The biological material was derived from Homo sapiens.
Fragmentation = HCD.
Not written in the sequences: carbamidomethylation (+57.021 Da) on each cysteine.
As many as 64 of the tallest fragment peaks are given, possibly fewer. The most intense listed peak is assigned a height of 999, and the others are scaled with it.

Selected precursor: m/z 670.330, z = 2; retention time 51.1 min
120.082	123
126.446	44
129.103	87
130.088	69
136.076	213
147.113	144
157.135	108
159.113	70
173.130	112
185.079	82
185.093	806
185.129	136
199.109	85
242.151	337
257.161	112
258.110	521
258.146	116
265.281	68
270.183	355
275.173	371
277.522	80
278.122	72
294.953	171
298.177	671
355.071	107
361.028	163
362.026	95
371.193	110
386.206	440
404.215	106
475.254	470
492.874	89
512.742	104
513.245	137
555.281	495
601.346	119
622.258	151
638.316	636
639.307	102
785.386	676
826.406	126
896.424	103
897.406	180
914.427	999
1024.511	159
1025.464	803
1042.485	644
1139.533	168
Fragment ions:
120.082 → Imm-F
129.103 → y1-H2O
130.088 → y1-NH3
136.076 → Imm-Y
147.113 → y1
157.135 → AL-CO internal
185.093 → b2
185.129 → AL internal
242.151 → LQ internal
257.161 → y2-H2O
258.110 → QE internal
258.146 → y2-NH3
270.183 → a3
275.173 → y2
298.177 → b3
371.193 → LQE internal
386.206 → y3-H2O
404.215 → y3
475.254 → y4
512.742 → y8-H2O++
555.281 → b5
638.316 → y5
785.386 → y6
896.424 → y7-H2O
897.406 → y7-NH3
914.427 → y7
1025.464 → y8-NH3
1042.485 → y8
Rank 1: (+42.01)-AALQEFYAEQK [0.99]
Mods: acetylation on the N-terminus; Theoretical neutral mass: 1338.6456 Da; Share of listed intensity explained: 82%; Protein match: EEF1A lysine methyltransferase 1 (EEF1AKMT1, Q8WVE0)